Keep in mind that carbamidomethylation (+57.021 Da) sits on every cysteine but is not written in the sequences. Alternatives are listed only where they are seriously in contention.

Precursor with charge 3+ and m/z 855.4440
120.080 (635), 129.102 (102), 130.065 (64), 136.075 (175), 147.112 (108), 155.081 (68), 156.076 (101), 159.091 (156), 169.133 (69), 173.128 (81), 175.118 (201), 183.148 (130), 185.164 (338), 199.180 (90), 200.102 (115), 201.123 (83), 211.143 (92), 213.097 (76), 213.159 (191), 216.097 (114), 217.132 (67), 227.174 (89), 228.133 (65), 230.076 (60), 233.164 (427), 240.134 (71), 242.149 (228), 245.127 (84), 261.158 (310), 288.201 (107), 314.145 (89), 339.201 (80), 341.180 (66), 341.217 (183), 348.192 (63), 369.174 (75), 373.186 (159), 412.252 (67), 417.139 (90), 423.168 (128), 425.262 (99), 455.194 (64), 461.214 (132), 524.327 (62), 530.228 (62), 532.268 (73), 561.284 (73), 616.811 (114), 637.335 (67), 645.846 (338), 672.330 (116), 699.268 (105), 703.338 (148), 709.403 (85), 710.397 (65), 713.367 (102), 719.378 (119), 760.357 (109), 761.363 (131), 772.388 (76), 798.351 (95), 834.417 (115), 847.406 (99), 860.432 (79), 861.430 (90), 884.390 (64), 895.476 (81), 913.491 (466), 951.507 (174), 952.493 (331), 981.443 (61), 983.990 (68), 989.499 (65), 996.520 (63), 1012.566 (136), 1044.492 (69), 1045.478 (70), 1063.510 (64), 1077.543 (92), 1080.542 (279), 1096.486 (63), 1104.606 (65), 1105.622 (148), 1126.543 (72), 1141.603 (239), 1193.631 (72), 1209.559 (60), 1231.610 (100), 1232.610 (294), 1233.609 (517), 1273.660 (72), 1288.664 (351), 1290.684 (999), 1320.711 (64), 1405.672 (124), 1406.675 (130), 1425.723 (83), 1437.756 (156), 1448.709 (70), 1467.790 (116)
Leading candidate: VLQASVLDDWFPLQGGQ(+0.98)GQVHLR
Confidence: weak
Close rivals: VLQASVLDDWFPLQGGQGQ(+0.98)VHLR (very weak)
Protein match: Extended synaptotagmin-1 (ESYT1, Q9BSJ8); Protein's organism: Homo sapiens
Peak labels (best match):
120.080: immonium F
159.091: immonium W
175.118: y1
185.164: a2
213.159: b2
288.201: y2
339.201: internal PLQ
341.217: b3
412.252: b4
417.139: internal DDW
425.262: y3
524.327: y4
532.268: y10-NH3^2
637.335: y12-NH3^2
645.846: y12^2
709.403: y6
719.378: y13^2
861.430: y15-NH3^2
895.476: y8
952.493: y9
983.990: y17^2
1063.510: y10-NH3
1080.542: y10
1193.631: y11
1273.660: y12-NH3
1290.684: y12
1437.756: y13

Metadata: Organism of origin: Homo sapiens. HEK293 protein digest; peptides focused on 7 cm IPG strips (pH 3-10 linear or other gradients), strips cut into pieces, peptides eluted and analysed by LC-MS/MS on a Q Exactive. Sample conditions: run type: fraction series; strain: HEK293; material: cells; dose: 1 mg peptide; fraction: 03. Proteolysis was carried out with trypsin. The technique used to fragment the peptides was HCD.